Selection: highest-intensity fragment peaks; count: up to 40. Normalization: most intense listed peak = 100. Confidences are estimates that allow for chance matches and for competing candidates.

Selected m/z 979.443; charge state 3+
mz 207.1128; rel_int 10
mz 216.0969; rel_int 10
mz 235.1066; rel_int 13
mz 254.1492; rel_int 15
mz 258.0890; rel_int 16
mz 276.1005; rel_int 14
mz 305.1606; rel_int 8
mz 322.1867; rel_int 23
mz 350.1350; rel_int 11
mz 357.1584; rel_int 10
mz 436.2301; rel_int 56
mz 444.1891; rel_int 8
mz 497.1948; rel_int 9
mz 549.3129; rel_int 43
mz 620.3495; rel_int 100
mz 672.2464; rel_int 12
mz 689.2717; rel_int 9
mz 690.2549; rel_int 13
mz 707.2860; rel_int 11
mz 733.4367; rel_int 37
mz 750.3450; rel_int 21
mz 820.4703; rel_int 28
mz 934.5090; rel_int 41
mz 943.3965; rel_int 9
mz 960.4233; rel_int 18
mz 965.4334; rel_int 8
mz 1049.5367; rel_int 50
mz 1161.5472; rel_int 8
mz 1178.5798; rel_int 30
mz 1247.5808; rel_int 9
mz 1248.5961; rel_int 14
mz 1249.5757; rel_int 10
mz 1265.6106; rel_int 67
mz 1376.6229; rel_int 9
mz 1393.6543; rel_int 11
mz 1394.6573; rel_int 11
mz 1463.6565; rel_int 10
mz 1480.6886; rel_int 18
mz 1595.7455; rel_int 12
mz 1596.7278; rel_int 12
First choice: MGSVSMNPGVFSFDSQSEDNSIALNFR [99%]
Elemental formula: C125H190N34O44S2
Calculated mass: 2935.3117 Da
Share of listed intensity explained: 86%
Bonds covered: 15 of 26
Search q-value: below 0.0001
Protein's organism: Streptococcus mutans
Residues the ladder does not order: M1-S3, V4-N7, P8-V10, F11-D14, F26-R27
Peaks accounted for: internal FS-CO at 207.1128; internal SQ at 216.0969; internal FS at 235.1066; internal PGV at 254.1492; b3-H2O at 258.0890; b3 at 276.1005; y2-NH3 at 305.1606; y2 at 322.1867; internal SFD at 350.1350; b4-H2O at 357.1584; y3 at 436.2301; b5-H2O at 444.1891; y4 at 549.3129; y5 at 620.3495; b7-H2O at 689.2717; b7-NH3 at 690.2549; b7 at 707.2860; y6 at 733.4367; y7 at 820.4703; y8 at 934.5090; b10-NH3 at 943.3965; b10 at 960.4233; y9 at 1049.5367; y10-NH3 at 1161.5472; y10 at 1178.5798; y11-NH3 at 1248.5961; y11 at 1265.6106; y12 at 1393.6543; y12 isotope at 1394.6573; y13 at 1480.6886

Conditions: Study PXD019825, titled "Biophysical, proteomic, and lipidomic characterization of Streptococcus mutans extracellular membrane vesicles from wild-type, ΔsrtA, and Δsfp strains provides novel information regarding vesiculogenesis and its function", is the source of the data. Derived from Streptococcus mutans serotype C. The sample: material: cytoplasmic membrane; medium: Terleckyj defined medium; genotype: srtA deletion. Enzyme: trypsin. Measurements were performed with Q Exactive HF as the instrument.